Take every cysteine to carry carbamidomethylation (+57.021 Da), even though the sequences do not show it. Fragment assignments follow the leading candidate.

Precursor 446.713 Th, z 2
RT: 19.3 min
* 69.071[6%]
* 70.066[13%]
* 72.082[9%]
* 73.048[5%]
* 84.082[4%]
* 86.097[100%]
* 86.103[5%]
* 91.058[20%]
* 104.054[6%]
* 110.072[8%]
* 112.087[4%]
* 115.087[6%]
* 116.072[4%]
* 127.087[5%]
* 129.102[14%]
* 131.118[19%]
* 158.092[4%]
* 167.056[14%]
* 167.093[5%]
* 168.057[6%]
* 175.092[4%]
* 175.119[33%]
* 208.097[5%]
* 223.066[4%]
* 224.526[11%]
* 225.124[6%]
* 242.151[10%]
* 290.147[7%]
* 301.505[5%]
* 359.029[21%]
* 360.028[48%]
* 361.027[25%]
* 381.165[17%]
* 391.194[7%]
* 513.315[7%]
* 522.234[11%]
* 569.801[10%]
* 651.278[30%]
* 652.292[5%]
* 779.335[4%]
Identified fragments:
175.119	y1 +R
290.147	y2 +D
391.194	y3 +T
522.234	y4 +M
651.278	y5 +E
779.335	y6 +Q
242.151	b2 +IQ
158.092	y1-NH3
381.165	y6-H2O^2
225.124	b2-NH3
86.097	immonium L/I
104.054	immonium M
112.087	immonium R-NH3
Sequences that fit: {"IQEMTDR": 0.99}
Mods: none; Theoretical neutral mass: 891.4120 Da; Cleavages seen: 6 of 6; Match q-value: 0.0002; Protein's organism: Streptomyces peucetius; Residues the ladder does not order: none

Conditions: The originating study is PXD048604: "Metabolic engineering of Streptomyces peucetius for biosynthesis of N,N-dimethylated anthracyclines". The origin of the sample is Streptomyces peucetius subsp. caesius. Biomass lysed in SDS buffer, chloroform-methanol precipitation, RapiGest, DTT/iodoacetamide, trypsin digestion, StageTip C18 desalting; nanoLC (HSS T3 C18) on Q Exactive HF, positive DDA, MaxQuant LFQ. Enzyme: trypsin. Recorded with HCD fragmentation (instrument: Q Exactive HF).